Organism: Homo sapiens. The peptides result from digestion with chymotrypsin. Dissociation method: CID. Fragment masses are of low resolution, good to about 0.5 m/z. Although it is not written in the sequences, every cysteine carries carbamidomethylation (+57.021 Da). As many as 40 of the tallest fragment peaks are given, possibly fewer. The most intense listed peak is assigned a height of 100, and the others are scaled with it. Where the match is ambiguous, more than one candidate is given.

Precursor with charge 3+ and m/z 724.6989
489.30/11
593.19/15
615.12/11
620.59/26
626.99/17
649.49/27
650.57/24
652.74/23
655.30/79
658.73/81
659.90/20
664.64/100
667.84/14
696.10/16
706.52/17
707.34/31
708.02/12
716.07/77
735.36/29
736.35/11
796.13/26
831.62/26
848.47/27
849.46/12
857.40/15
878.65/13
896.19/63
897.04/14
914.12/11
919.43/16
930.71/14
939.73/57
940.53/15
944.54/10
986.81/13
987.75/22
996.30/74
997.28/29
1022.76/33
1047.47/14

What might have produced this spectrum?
{"KAQYEDIAQKSKAEAESLY": "high, 99%"}

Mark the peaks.
b(18)^3 at 664.64, b(12)^2 at 696.10, a(6) at 707.34, b(6) at 735.36, b(6) 13C at 736.35, b(14)^2 at 796.13, b(15)^2 at 831.62, b(7) at 848.47, b(7) 13C at 849.46, b(16)^2 at 896.19, b(8) at 919.43, b(17)^2 at 939.73, b(18)^2 at 996.30, y(18)^2 at 1022.76, b(9) at 1047.47

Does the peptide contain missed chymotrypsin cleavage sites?
2, after Y4 and L18.